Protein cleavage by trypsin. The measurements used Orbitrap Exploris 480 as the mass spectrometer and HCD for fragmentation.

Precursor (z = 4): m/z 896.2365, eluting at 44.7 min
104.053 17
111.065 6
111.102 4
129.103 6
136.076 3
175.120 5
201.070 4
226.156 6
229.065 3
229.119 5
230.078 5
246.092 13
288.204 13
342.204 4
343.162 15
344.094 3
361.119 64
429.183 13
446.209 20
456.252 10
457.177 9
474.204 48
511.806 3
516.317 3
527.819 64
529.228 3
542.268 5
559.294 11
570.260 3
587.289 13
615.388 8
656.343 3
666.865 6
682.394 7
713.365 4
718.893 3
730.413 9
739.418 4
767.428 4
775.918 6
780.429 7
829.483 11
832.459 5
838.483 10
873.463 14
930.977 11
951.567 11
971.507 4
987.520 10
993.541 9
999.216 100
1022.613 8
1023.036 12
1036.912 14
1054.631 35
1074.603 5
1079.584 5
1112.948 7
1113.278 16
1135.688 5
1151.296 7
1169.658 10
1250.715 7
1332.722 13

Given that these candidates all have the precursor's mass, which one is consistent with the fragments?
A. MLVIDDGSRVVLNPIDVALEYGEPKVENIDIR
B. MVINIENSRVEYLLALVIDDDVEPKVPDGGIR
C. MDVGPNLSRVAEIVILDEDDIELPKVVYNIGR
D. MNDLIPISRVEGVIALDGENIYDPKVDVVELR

Answer: D
For the b and y ions, the match counts are 5 for A, 4 for B, 3 for C and 25 for D.

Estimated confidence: 99%
Peak identities:
Imm-M 104.053
Imm-Y 136.076
y1 175.120
int PK 226.156
b2-NH3 229.065
int DL 229.119
int ND 230.078
b2 246.092
y2 288.204
int DLI 342.204
int NDL 343.162
b3-NH3 344.094
b3 361.119
a4 446.209
b4-NH3 457.177
b4 474.204
y4 516.317
y9^2+ 527.819
a5 559.294
b5-NH3 570.260
b5 587.289
y5 615.388
y11^2+ 666.865
int PISRVE 682.394
y6 730.413
y13^2+ 780.429
y7 829.483
y15^2+ 873.463
y16^2+ 930.977
y17^2+ 987.520
y27^3+ 999.216
y18^2+ 1023.036
y28^3+ 1036.912
y9 1054.631
y29^3+ 1074.603
y19^2+ 1079.584
y30^3+ 1112.948
y30^3+ isotope 1113.278
y10 1169.658
y11 1332.722